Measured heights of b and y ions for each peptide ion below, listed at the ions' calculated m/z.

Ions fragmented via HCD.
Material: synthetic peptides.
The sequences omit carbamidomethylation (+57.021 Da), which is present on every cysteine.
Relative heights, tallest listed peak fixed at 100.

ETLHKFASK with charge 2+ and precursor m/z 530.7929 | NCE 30
147.113; 52 (y1) | 231.098; 24 (b2) | 234.145; 52 (y2) | 305.182; 33 (y3) | 359.206; 48 (y6^2)
415.748; 81 (y7^2) | 452.250; 67 (y4) | 466.272; 62 (y8^2) | 481.241; 33 (b4) | 580.345; 81 (y5)
609.336; 24 (b5) | 717.404; 100 (y6) | 756.404; 10 (b6) | 827.441; 24 (b7) | 830.488; 52 (y7)
914.473; 33 (b8)

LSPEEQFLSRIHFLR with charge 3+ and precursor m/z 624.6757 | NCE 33
175.119; 10 (y1) | 201.123; 15 (b2) | 421.261; 1 (y6^2) | 435.271; 3 (y3) | 464.777; 5 (y7^2)
521.319; 8 (y8^2) | 572.330; 3 (y4) | 594.854; 15 (y9^2) | 658.883; 25 (y10^2) | 685.414; 2 (y5)
723.404; 70 (y11^2) | 787.926; 68 (y12^2) | 792.912; 2 (b13^2) | 836.452; 100 (y13^2) | 879.968; 17 (y14^2)

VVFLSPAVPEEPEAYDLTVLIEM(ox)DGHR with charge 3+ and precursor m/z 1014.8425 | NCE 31
175.119; 15 (y1) | 199.144; 59 (b2) | 346.213; 73 (b3) | 369.199; 43 (y3) | 459.297; 16 (b4)
484.226; 5 (y4) | 546.329; 14 (b5) | 631.262; 12 (y5) | 714.419; 8 (b7) | 760.304; 31 (y6)
813.487; 6 (b8) | 873.388; 29 (y7) | 889.425; 4 (y15^2) | 937.951; 35 (y16^2) | 986.472; 44 (y8)
1002.473; 8 (y17^2) | 1085.541; 20 (y9) | 1115.520; 100 (y19^2) | 1165.054; 11 (y20^2) | 1186.589; 27 (y10)
1249.099; 20 (y22^2) | 1292.615; 4 (y23^2) | 1299.673; 18 (y11) | 1414.699; 17 (y12) | 1577.763; 12 (y13)
1648.800; 3 (y14) | 1874.895; 23 (y16)

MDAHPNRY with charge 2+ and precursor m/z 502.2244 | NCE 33
182.081; 4 (y1) | 247.075; 8 (b2) | 318.112; 2 (b3) | 338.182; 1 (y2) | 343.672; 14 (y5^2)
379.191; 6 (y6^2) | 411.687; 3 (b7^2) | 436.704; 8 (y7^2) | 452.225; 3 (y3) | 455.171; 7 (b4)
549.278; 100 (y4) | 686.337; 8 (y5) | 757.374; 7 (y6) | 872.401; 10 (y7)

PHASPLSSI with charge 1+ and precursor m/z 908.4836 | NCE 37
132.102; 1 (y1) | 219.134; 2 (y2) | 235.119; 100 (b2) | 306.156; 19 (b3) | 393.188; 15 (b4)
490.241; 3 (b5) | 516.303; 9 (y5) | 603.325; 4 (b6) | 690.357; 1 (b7) | 811.431; 2 (y8)

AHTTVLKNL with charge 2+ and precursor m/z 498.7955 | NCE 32
132.102; 4 (y1) | 209.103; 100 (b2) | 246.145; 18 (y2) | 310.151; 17 (b3) | 374.240; 17 (y3)
411.199; 7 (b4) | 433.248; 10 (b8^2) | 463.277; 6 (y8^2) | 487.324; 7 (y4) | 510.267; 16 (b5)
586.392; 2 (y5) | 623.351; 20 (b6) | 687.440; 6 (y6) | 751.446; 5 (b7) | 788.488; 14 (y7)

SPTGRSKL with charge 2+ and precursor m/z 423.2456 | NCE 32
132.102; 5 (y1) | 185.092; 19 (b2) | 260.197; 1 (y2) | 286.140; 2 (b3) | 331.203; 6 (y6^2)
357.698; 6 (b7^2) | 379.730; 72 (y7^2) | 499.262; 3 (b5) | 503.330; 1 (y4) | 560.352; 34 (y5)
586.294; 2 (b6) | 661.399; 100 (y6) | 714.389; 7 (b7) | 758.452; 12 (y7)

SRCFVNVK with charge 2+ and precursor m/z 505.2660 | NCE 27
147.113; 57 (y1) | 244.140; 4 (b2) | 246.181; 27 (y2) | 325.658; 7 (b5^2) | 360.224; 17 (y3)
382.679; 28 (b6^2) | 404.171; 3 (b3) | 432.213; 12 (b7^2) | 459.293; 5 (y4) | 551.240; 13 (b4)
606.361; 3 (y5) | 650.308; 40 (b5) | 764.351; 100 (b6) | 766.392; 11 (y6) | 863.419; 68 (b7)

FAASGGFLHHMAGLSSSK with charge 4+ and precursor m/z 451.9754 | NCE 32
147.113; 43 (y1) | 219.113; 89 (b2) | 234.145; 54 (y2) | 290.150; 9 (b3) | 321.177; 37 (y3)
377.182; 2 (b4) | 389.869; 3 (y11^3) | 390.700; 4 (y8^2) | 408.209; 86 (y4) | 434.203; 2 (b5)
438.892; 3 (y12^3) | 457.899; 8 (y13^3) | 459.229; 35 (y9^2) | 476.907; 13 (y14^3) | 491.225; 7 (b6)
505.917; 26 (y15^3) | 513.251; 12 (b10^2) | 521.293; 11 (y5) | 527.759; 70 (y10^2) | 529.596; 3 (y16^3)
578.314; 67 (y6) | 584.301; 25 (y11^2) | 614.290; 4 (b12^2) | 638.293; 4 (b7) | 642.801; 6 (b13^2)
649.352; 63 (y7) | 657.835; 16 (y12^2) | 686.346; 33 (y13^2) | 714.856; 88 (y14^2) | 758.372; 100 (y15^2)
780.392; 55 (y8) | 793.891; 11 (y16^2) | 888.436; 4 (b9) | 917.451; 59 (y9) | 1054.510; 21 (y10)
1167.594; 3 (y11)

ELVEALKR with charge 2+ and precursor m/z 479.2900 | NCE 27
175.119; 18 (y1) | 243.134; 49 (b2) | 244.171; 1 (y4^2) | 303.214; 11 (y2) | 308.692; 12 (y5^2)
342.202; 7 (b3) | 358.227; 51 (y6^2) | 414.769; 19 (y7^2) | 416.298; 18 (y3) | 471.245; 3 (b4)
487.335; 54 (y4) | 542.282; 2 (b5) | 616.378; 100 (y5) | 715.446; 90 (y6) | 828.530; 3 (y7)

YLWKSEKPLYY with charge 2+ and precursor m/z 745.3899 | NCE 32
182.081; 31 (y1) | 277.155; 84 (b2) | 345.145; 100 (y2) | 458.229; 5 (y3) | 463.234; 23 (b3)
514.277; 10 (y8^2) | 516.779; 19 (b8^2) | 555.281; 84 (y4) | 573.321; 12 (b9^2) | 591.329; 10 (b4)
607.316; 35 (y9^2) | 654.853; 12 (b10^2) | 663.858; 19 (y10^2) | 678.361; 15 (b5) | 807.404; 18 (b6)
812.419; 10 (y6) | 899.451; 82 (y7) | 935.499; 19 (b7) | 1027.546; 60 (y8) | 1032.551; 59 (b8)
1145.635; 24 (b9) | 1213.625; 27 (y9)

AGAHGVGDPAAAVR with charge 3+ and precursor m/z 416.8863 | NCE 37
129.066; 3 (b2) | 175.119; 43 (y1) | 274.187; 10 (y2) | 292.679; 5 (y6^2) | 333.154; 2 (b8^2)
337.162; 16 (b4) | 345.224; 26 (y3) | 381.680; 2 (b9^2) | 394.183; 16 (b5) | 416.262; 100 (y4)
417.199; 1 (b10^2) | 487.299; 50 (y5) | 493.252; 15 (b6) | 550.273; 7 (b7) | 584.352; 14 (y6)
665.300; 63 (b8) | 762.353; 1 (b9)

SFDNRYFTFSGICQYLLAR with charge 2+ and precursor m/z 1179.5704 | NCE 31
175.119; 15 (y1) | 246.156; 4 (y2) | 359.240; 2 (y3) | 472.324; 4 (y4) | 620.279; 8 (b5)
923.477; 4 (y7) | 930.410; 6 (b7) | 947.985; 4 (y15^2) | 1005.007; 100 (y16^2) | 1093.582; 6 (y9)
1265.559; 4 (b10) | 1327.683; 6 (y11) | 1428.730; 4 (y12) | 1435.664; 4 (b12)

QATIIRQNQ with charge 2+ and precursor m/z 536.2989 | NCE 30
147.076; 95 (y1) | 200.103; 30 (b2) | 261.119; 12 (y2) | 301.151; 13 (b3) | 389.178; 6 (y3)
545.279; 63 (y4) | 658.363; 89 (y5) | 771.447; 33 (y6) | 872.495; 100 (y7) | 925.521; 18 (b8)
943.532; 17 (y8)